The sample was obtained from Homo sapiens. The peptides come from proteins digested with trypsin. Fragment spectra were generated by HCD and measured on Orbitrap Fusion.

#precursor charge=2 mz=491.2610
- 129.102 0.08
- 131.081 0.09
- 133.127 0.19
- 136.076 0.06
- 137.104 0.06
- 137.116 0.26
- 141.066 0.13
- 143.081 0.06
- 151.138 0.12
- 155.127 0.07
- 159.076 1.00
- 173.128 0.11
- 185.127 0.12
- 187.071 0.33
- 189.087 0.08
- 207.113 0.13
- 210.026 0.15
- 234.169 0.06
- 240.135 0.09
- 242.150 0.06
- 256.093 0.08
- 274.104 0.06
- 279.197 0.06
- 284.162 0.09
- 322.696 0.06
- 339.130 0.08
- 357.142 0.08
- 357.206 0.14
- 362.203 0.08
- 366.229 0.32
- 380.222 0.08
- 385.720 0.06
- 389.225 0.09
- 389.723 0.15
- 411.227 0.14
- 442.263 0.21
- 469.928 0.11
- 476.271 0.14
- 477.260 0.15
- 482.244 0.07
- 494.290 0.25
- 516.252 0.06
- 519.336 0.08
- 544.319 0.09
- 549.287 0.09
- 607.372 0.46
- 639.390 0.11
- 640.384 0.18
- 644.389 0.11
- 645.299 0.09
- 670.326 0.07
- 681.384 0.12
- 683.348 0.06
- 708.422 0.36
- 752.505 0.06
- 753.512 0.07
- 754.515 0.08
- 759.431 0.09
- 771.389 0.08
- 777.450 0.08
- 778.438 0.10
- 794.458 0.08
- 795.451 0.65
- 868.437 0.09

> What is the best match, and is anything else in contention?
DASTLQSQK(+4) - very high

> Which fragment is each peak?
- y1-H2O, 133.13
- y1, 151.14
- a2, 159.08
- b2, 187.07
- int. ST, 189.09
- int. LQ, 242.15
- b3-H2O, 256.09
- b3, 274.10
- y2, 279.20
- b4-H2O, 357.14
- y3, 366.23
- y7-H2O++, 389.23
- y4-H2O, 476.27
- y4-NH3, 477.26
- y4, 494.29
- y5, 607.37
- y6, 708.42
- y7-H2O, 777.45
- y7, 795.45

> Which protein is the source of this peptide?
High mobility group nucleosome-binding domain-containing protein 4 (HMGN4, O00479), residues 74 to 82.